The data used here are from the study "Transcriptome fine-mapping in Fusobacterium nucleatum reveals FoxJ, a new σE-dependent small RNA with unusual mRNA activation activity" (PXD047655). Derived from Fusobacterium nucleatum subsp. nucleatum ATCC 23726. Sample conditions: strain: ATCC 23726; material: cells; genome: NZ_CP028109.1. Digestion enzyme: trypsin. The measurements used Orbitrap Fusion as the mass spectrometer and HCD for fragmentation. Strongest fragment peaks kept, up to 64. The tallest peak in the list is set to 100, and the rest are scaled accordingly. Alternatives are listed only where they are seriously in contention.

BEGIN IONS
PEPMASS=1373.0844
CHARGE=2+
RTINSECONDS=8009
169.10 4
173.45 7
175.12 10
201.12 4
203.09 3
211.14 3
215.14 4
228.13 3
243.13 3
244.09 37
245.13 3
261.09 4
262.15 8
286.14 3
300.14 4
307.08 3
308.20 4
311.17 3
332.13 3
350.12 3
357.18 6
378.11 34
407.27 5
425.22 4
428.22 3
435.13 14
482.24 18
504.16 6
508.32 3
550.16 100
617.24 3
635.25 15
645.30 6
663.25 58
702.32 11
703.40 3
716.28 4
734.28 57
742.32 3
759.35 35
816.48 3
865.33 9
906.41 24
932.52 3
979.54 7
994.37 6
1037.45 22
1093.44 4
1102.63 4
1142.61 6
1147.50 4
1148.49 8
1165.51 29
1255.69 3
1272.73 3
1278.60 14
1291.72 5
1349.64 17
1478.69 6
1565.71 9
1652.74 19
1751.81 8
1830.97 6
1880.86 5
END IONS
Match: C[+39.9949]YAGDIAMEVSSEAIQMFGGYGYSR 0.75
Neutral mass: 2744.154 Da
Fragment assignments: 175.12 is y1, 203.09 is int. AM, 244.09 is int. AGD, 245.13 is y2-NH3, 261.09 is int. ME, 262.15 is y2, 286.14 is int. GDI, 307.08 is b2, 332.13 is int. AME, 350.12 is a3, 357.18 is int. AGDI, 378.11 is b3, 425.22 is y3, 435.13 is b4, 482.24 is y4, 550.16 is b5, 635.25 is a6, 645.30 is y5, 663.25 is b6, 702.32 is y6, 716.28 is b7-H2O, 734.28 is b7, 742.32 is y7-NH3, 759.35 is y7, 865.33 is b8, 906.41 is y8, 994.37 is b9, 1037.45 is y9, 1093.44 is b10, 1147.50 is y10-H2O, 1148.49 is y10-NH3, 1165.51 is y10, 1278.60 is y11, 1349.64 is y12, 1478.69 is y13, 1565.71 is y14, 1652.74 is y15, 1751.81 is y16, 1880.86 is y17